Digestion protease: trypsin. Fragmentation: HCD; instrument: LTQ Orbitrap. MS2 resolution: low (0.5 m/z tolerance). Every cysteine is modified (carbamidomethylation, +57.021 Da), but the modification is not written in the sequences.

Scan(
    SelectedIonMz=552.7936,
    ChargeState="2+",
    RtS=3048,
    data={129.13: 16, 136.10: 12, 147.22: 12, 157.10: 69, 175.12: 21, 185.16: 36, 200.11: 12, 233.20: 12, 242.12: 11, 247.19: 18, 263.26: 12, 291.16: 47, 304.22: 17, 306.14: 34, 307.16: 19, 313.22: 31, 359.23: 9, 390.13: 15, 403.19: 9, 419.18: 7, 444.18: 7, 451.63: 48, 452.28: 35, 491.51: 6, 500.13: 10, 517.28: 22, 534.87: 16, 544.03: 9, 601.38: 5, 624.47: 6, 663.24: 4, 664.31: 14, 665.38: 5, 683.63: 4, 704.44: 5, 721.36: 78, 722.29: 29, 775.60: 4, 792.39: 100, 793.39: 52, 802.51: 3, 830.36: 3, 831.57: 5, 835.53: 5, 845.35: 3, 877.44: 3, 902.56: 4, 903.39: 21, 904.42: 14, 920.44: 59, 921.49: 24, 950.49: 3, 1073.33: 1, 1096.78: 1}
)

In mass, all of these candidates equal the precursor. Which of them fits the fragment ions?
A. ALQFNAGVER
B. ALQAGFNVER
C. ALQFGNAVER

B, peptide ALQAGFNVER.

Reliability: 99%
Annotation:
157.10: a2
175.12: y1
185.16: b2
304.22: y2
313.22: b3
403.19: y3
517.28: y4
544.03: precursor-H2O^2
664.31: y5
665.38: y5+i
704.44: y6-NH3
721.36: y6
722.29: y6+i
792.39: y7
793.39: y7+i
903.39: y8-NH3
904.42: y8-NH3+i
920.44: y8
921.49: y8+i